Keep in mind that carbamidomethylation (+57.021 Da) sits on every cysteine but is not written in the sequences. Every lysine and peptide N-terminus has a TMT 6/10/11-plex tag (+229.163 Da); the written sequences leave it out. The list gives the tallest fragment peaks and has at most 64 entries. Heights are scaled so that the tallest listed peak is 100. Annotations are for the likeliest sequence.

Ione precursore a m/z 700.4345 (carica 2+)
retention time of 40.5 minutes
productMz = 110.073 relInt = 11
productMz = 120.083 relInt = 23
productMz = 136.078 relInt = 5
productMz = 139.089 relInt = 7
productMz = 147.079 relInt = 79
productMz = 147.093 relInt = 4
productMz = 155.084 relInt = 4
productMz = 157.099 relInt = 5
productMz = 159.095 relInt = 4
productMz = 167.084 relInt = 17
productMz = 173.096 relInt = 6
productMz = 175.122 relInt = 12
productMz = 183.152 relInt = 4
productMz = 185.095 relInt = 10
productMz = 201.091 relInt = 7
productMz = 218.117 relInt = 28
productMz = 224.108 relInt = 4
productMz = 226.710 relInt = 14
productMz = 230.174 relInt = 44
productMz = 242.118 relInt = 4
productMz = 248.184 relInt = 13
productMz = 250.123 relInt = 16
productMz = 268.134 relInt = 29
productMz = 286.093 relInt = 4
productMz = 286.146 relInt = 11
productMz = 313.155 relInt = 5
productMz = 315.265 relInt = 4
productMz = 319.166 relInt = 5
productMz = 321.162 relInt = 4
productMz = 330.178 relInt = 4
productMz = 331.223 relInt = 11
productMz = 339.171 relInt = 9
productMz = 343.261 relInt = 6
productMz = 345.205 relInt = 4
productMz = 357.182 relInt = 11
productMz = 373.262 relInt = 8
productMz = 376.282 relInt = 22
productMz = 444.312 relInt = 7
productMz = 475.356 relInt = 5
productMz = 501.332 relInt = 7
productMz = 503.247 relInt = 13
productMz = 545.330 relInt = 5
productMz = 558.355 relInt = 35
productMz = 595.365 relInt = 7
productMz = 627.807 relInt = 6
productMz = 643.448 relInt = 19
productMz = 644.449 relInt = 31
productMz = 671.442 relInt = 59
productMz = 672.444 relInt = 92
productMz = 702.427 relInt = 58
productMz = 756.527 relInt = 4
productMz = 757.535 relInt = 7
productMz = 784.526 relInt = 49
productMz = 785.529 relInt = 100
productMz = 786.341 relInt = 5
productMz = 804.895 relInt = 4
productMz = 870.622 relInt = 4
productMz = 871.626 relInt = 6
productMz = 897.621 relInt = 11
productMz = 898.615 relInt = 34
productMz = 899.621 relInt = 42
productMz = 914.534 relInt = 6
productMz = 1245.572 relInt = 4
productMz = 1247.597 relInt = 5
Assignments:
  147.079 y1
  218.117 y2
  319.166 y3
  331.223 b1
  444.312 b2
  501.332 b3
  558.355 b4
  671.442 b5
  784.526 b6
  897.621 b7
  201.091 y2-NH3
  643.448 a5
  756.527 a6
  268.134 int(PST-H2O)
  286.146 int(PST)
  357.182 int(PSTA)
  230.174 tag ion
Candidate peptides:
#1 TLGGILLPSTAQ (0.99)
Formula: C60[13C]4H111N14[15N]O19 | Calculated mass: 1398.8285 Da | Matched intensity: 38% | Bonds covered: 10 of 11 | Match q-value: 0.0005 | Organism: Arabidopsis thaliana

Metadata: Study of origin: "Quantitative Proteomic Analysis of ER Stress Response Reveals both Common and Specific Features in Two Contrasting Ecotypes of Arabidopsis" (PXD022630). The sample under study is from Arabidopsis thaliana. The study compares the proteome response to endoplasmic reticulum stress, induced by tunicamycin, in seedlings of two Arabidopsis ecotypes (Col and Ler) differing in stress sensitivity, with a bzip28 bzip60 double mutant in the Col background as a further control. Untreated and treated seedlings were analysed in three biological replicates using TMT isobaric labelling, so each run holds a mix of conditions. Sample conditions: material: whole seedlings. Proteolysis was carried out with trypsin. The fragmentation method was HCD, and the measurements were made on Q Exactive.